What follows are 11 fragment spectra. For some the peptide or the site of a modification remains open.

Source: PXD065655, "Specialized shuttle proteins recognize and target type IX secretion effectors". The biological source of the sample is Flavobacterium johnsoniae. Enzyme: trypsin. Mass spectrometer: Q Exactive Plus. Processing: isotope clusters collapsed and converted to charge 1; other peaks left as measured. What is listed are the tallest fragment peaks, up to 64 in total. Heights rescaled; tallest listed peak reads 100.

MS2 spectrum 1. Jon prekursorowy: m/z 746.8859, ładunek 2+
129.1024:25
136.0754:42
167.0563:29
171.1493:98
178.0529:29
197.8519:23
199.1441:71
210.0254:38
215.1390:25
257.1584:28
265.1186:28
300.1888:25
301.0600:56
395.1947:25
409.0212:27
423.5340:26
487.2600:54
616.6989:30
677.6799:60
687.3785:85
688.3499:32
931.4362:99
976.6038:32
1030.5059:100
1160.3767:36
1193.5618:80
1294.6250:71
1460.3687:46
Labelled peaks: no assignments
Possible identities: none found

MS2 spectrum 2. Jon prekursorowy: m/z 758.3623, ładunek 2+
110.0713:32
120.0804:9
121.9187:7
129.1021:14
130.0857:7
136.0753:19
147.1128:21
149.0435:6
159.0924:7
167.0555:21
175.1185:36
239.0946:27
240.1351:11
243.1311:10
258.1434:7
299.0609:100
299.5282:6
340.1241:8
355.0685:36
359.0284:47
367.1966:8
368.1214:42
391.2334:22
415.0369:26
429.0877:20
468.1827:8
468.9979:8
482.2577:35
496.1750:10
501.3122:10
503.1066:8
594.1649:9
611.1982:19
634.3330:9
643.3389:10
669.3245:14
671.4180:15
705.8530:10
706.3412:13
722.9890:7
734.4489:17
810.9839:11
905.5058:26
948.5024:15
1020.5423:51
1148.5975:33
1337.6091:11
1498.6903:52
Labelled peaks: 175.1185 y1 | 501.3122 y5 | 671.4180 y7 | 905.5058 y9 | 1020.5423 y10 | 1148.5975 y11 | 643.3389 y12^2+ | 368.1214 b3 | 496.1750 b4 | 611.1982 b5 | 634.3330 y12-H2O^2+ | 340.1241 a3 | 468.1827 a4 | 240.1351 int(SGI-H2O) | 258.1434 int(SGI) | 110.0713 immonium H | 120.0804 immonium F
Possible identities:
- [Formyl]-SDHQDFSGIGAVVR (prob. 50%)
- S[Formyl]DHQDFSGIGAVVR (prob. 40%)
- other (prob. 10%)

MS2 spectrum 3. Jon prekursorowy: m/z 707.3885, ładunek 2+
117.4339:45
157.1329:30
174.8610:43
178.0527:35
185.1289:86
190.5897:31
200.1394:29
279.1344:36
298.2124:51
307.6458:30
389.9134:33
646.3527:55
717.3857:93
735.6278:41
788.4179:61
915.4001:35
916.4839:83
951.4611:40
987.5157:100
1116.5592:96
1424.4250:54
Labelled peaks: 646.3527 y5 | 717.3857 y6 | 788.4179 y7 | 916.4839 y8 | 987.5157 y9 | 1116.5592 y10 | 185.1289 b2 | 298.2124 b3 | 157.1329 a2
Possible identities:
- AIIEAQAAAE[Carbamidomethyl]TIR (prob. 70%)
- other (prob. 30%)

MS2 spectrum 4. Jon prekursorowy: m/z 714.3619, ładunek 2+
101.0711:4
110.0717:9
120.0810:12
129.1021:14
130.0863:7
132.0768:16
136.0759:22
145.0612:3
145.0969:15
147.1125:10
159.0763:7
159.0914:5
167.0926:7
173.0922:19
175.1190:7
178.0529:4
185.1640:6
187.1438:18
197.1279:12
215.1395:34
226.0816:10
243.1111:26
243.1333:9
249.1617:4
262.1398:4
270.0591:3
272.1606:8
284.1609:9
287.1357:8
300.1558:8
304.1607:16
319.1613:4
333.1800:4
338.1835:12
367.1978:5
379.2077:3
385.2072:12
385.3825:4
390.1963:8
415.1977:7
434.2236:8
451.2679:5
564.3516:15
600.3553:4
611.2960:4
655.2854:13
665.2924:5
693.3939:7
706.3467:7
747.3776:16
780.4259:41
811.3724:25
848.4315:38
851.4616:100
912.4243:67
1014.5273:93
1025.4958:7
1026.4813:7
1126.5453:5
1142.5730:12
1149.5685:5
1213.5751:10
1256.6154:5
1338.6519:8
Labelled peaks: 175.1190 y1 | 655.2854 y4 | 811.3724 y6 | 912.4243 y7 | 1025.4958 y8 | 1126.5453 y9 | 1213.5751 y10 | 215.1395 b2 | 747.3776 y6-CH4SO | 197.1279 b2-H2O | 284.1609 b3-H2O | 385.2072 b4-H2O | 187.1438 a2 | 272.1606 int(ITG) | 120.0810 immonium F
Possible identities:
- LTSTITGVE[Carbamidomethyl]M[Oxidation]FR (prob. 55%)
- other (prob. 45%)

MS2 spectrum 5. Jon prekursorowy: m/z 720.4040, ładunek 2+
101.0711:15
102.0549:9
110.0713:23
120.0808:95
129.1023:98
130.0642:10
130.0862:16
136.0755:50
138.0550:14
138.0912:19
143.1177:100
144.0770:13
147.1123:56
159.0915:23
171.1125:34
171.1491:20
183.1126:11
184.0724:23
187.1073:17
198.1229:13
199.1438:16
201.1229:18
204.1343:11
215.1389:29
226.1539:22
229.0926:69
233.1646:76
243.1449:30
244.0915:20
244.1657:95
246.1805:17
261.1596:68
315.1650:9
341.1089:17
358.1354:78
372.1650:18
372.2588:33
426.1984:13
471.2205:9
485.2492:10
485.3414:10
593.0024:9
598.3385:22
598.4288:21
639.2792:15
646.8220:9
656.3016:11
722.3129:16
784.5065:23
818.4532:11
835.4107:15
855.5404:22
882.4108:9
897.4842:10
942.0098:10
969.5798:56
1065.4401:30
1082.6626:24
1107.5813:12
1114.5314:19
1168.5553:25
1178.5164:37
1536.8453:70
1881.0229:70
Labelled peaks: 147.1123 y1 | 244.1657 y2 | 372.2588 y3 | 485.3414 y4 | 598.4288 y5 | 784.5065 y6 | 855.5404 y7 | 969.5798 y8 | 1082.6626 y9 | 229.0926 b2 | 358.1354 b3 | 471.2205 b4 | 656.3016 b6 | 129.1023 y1-H2O | 130.0862 y1-NH3 | 226.1539 y2-H2O | 341.1089 b3-NH3 | 639.2792 b6-NH3 | 372.1650 int(NAW) | 485.2492 int(LNAW) | 102.0549 immonium E | 159.0915 immonium W
Possible identities:
- [Carbamidomethyl]-GNELNAWILKPK (prob. 65%)
- other (prob. 35%)

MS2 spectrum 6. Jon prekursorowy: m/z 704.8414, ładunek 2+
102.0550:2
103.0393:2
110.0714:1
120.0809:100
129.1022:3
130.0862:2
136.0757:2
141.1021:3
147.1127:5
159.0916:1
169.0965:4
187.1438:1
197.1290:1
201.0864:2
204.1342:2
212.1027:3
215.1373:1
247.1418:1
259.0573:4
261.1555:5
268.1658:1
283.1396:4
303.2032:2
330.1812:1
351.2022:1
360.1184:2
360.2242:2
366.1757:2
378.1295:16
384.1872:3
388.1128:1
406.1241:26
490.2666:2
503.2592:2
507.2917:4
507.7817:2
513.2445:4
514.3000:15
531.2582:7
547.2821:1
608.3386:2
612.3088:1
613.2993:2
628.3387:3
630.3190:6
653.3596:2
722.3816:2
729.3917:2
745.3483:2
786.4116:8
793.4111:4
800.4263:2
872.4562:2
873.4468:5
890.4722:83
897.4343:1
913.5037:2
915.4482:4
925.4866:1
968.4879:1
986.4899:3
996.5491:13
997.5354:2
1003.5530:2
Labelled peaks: 147.1127 y1 | 261.1555 y2 | 360.2242 y3 | 507.2917 y4 | 608.3386 y5 | 722.3816 y6 | 890.4722 y8 | 1003.5530 y9 | 259.0573 b2 | 406.1241 b3 | 129.1022 y1-H2O | 130.0862 y1-NH3 | 490.2666 y4-NH3 | 872.4562 y8-H2O | 873.4468 y8-NH3 | 388.1128 b3-H2O | 378.1295 a3 | 141.1021 int(PA-CO) | 169.0965 int(PA) | 247.1418 int(FV) | 283.1396 int(PAN) | 384.1872 int(PANT) | 531.2582 int(PANTF) | 120.0809 immonium F
Possible identities:
- [Formyl]-DDFLPANTFVNK (prob. 85%)
- other (prob. 15%)

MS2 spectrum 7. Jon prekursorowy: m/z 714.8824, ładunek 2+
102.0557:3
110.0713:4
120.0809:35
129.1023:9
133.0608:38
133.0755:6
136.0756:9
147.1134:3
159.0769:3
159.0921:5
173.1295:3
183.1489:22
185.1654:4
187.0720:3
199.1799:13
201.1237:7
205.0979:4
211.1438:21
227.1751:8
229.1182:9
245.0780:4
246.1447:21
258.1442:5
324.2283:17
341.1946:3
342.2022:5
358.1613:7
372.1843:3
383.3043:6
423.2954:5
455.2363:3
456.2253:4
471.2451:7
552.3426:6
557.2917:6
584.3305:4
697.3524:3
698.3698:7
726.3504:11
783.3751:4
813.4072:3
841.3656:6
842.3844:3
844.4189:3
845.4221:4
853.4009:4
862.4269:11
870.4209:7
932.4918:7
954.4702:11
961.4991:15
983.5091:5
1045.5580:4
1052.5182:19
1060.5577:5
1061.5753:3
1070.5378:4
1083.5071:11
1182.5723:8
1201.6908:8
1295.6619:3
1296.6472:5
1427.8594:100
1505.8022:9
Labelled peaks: 133.0608 y1 | 246.1447 y2 | 227.1751 b2 | 342.2022 b3 | 471.2451 b4 | 584.3305 b5 | 698.3698 b6 | 813.4072 b7 | 870.4209 b8 | 983.5091 b9 | 1070.5378 b10 | 229.1182 y2-NH3 | 853.4009 b8-NH3 | 1052.5182 b10-H2O | 199.1799 a2 | 258.1442 int(GIS) | 358.1613 int(IDE) | 102.0557 immonium E
Possible identities:
- LIDELNN[Deamidated]GISIIN (prob. 95%)

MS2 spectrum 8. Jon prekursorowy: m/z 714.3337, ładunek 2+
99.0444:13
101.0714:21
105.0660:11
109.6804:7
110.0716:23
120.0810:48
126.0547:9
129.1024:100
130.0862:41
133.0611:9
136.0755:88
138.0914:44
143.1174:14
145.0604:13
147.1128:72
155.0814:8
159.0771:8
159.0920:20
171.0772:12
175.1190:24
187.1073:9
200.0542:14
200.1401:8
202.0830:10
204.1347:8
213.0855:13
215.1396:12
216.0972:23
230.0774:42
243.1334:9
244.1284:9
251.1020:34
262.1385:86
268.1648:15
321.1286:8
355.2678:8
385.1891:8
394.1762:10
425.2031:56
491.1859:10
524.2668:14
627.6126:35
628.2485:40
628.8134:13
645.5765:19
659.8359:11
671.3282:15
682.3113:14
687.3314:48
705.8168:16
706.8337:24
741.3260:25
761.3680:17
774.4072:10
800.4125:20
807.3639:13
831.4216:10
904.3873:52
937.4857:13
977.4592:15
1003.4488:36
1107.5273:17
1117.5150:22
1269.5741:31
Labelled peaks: 147.1128 y1 | 262.1385 y2 | 425.2031 y3 | 524.2668 y4 | 687.3314 y5 | 800.4125 y6 | 937.4857 y7 | 230.0774 b2 | 491.1859 b4 | 628.2485 b5 | 741.3260 b6 | 904.3873 b7 | 1003.4488 b8 | 129.1024 y1-H2O | 130.0862 y1-NH3 | 244.1284 y2-H2O | 145.0604 a1 | 202.0830 a2 | 705.8168 parent-NH3^2+ | 110.0716 immonium H | 120.0810 immonium F | 136.0755 immonium Y
Possible identities:
- D[Carbamidomethyl]GFNHIYVYDK (prob. 45%)
- [Carbamidomethyl]-DGFNHIYVYDK (prob. 30%)
- other (prob. 25%)

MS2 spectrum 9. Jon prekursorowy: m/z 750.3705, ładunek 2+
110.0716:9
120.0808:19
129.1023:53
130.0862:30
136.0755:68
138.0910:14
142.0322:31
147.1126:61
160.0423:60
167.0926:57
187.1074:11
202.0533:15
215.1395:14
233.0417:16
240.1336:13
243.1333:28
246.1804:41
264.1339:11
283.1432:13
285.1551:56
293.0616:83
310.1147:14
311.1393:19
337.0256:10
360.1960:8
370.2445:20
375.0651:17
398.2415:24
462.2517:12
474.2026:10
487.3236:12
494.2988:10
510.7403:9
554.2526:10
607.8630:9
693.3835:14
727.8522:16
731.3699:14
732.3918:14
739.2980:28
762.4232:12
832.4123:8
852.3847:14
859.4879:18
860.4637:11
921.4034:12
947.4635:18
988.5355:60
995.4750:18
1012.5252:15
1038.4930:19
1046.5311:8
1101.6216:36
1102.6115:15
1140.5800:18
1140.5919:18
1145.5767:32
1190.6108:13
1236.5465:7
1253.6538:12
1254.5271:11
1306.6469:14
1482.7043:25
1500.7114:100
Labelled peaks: 147.1126 y1 | 246.1804 y2 | 462.2517 y4 | 1190.6108 y11 | 310.1147 b2 | 739.2980 b6 | 852.3847 b7 | 1038.4930 b9 | 129.1023 y1-H2O | 130.0862 y1-NH3 | 921.4034 b8-H2O | 510.7403 b9-H2O^2+ | 554.2526 b10-H2O^2+ | 1236.5465 b11-H2O | 110.0716 immonium H
Possible identities:
- HD[Carbamidomethyl]NSLDISVSEVK (prob. 55%)
- H[Carbamidomethyl]DNSLDISVSEVK (prob. 15%)
- other (prob. 30%)

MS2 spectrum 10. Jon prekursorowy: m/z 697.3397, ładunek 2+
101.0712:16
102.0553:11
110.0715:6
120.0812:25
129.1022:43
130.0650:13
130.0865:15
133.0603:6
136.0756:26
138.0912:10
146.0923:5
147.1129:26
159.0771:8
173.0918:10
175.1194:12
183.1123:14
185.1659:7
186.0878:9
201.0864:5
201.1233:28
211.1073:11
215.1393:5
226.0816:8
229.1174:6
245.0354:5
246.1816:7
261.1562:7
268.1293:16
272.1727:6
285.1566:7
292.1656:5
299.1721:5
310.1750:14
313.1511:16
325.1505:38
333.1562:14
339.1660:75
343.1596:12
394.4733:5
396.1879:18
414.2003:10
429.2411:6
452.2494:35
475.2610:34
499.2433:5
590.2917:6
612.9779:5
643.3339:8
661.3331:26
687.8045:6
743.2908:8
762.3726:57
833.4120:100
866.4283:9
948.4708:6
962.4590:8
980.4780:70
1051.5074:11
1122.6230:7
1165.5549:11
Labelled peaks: no assignments
Possible identities: no confident match

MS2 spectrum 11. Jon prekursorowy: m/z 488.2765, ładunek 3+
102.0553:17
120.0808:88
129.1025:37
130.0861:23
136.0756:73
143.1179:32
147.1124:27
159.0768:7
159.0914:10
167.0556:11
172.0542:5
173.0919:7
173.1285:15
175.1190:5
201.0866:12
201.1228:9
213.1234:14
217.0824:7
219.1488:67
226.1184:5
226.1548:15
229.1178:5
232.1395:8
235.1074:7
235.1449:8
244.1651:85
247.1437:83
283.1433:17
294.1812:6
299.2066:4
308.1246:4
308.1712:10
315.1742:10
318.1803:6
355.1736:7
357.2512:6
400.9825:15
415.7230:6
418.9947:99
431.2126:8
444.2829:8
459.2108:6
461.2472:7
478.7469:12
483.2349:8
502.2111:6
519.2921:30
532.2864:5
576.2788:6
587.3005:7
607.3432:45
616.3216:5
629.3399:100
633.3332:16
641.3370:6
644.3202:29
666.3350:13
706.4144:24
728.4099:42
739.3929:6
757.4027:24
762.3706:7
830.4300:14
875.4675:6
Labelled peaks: 147.1124 y1 | 244.1651 y2 | 357.2512 y3 | 444.2829 y4 | 607.3432 y5 | 706.4144 y6 | 532.2864 y9^2+ | 299.2066 b2 | 644.3202 b5 | 757.4027 b6 | 129.1025 y1-H2O | 130.0861 y1-NH3 | 226.1548 y2-H2O | 739.3929 b6-H2O | 143.1179 a1 | 459.2108 int(TDEI) | 102.0553 immonium E | 136.0756 immonium Y
Possible identities:
- [Carbamidomethyl]-IKTDEIVYSIPK (prob. 30%)
- IK[Carbamidomethyl]TDEIVYSIPK (prob. 25%)
- IKTD[Carbamidomethyl]EIVYSIPK (prob. 10%)
- IKTDE[Carbamidomethyl]IVYSIPK (prob. 10%)
- other (prob. 25%)